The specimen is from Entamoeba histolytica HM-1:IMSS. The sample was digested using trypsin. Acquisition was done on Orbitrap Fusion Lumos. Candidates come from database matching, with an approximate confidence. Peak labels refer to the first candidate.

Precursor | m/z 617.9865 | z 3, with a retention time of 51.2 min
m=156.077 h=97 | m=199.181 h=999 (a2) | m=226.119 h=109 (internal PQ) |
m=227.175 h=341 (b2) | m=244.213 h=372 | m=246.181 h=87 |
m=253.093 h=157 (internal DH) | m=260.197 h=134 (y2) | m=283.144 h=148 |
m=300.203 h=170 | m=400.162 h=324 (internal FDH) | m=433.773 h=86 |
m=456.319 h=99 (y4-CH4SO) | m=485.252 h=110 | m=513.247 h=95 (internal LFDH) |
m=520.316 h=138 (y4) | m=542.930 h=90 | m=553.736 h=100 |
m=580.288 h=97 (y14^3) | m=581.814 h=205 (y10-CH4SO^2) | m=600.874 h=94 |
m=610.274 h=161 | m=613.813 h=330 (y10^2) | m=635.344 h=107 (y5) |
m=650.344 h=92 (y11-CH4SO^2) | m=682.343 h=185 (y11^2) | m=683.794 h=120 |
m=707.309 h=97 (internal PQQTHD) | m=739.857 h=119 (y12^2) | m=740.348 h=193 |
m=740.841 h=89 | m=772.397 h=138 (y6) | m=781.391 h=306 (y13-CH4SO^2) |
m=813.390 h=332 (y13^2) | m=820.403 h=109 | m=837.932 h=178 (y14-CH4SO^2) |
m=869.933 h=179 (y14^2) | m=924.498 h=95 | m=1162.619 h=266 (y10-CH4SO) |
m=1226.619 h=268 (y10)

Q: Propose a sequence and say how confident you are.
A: ILFDHPQQTHDIM(+15.99)LK [almost certain, 99%]